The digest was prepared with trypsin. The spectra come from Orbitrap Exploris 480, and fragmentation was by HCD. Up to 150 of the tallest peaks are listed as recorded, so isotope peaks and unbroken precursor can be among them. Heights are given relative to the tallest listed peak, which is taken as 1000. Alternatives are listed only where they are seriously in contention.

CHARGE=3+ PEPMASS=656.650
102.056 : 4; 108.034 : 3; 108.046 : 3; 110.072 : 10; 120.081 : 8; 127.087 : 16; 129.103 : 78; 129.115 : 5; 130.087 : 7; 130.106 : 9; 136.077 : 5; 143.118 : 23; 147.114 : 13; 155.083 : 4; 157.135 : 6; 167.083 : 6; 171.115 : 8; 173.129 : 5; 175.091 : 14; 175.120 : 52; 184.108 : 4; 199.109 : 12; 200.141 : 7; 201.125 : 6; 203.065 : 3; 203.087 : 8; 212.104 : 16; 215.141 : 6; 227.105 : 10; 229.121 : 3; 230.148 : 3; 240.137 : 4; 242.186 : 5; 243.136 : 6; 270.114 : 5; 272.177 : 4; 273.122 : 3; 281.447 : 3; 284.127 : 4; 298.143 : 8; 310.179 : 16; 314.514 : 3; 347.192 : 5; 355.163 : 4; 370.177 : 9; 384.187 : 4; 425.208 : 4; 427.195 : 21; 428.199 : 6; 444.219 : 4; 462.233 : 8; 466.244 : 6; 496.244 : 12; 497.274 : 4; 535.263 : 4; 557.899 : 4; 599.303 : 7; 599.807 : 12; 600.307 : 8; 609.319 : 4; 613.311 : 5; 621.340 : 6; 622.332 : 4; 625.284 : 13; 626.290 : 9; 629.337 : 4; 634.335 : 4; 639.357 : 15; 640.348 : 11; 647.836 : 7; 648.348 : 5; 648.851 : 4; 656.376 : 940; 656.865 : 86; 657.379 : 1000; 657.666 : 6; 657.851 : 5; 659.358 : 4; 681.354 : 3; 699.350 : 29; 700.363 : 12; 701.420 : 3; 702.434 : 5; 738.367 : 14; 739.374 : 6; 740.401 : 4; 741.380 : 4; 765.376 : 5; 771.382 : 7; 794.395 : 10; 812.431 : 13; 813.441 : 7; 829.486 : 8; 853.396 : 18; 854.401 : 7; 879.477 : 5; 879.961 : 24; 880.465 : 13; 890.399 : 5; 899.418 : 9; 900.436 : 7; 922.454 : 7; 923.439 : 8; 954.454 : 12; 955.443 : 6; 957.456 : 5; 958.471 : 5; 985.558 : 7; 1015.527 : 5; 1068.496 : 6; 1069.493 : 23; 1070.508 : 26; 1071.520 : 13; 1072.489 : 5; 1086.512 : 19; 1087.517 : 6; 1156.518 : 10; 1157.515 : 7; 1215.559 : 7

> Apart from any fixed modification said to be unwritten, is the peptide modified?
No, nothing to report.

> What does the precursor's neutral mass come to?
Neutral mass: 1966.928 Da; formula: (m/z − 1.00728) × 3.

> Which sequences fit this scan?
1. AMAKPAEISDTDIEADYK - firm, 99%

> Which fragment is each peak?
- E immonium, 102.056
- y1-H2O, 129.103
- y1-NH3, 130.087
- y1-H2O isotope, 130.106
- Y immonium, 136.077
- y1, 147.114
- a2, 175.091
- b2, 203.087
- int PAE, 298.143
- y2, 310.179
- y3, 425.208
- y7 2+, 427.195
- y4, 496.244
- y5, 625.284
- y5 isotope, 626.290
- b7-H2O, 681.354
- b7, 699.350
- y6, 738.367
- y6 isotope, 739.374
- b8, 812.431
- b8 isotope, 813.441
- y7, 853.396
- y7 isotope, 854.401
- y8, 954.454
- y9, 1069.493
- y10, 1156.518
- y10 isotope, 1157.515

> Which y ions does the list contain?
y1, y2, y3, y4, y5, y6, y7, y8, y9 and y10.

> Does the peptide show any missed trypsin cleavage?
It has none.

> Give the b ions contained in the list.
b2, b7 and b8.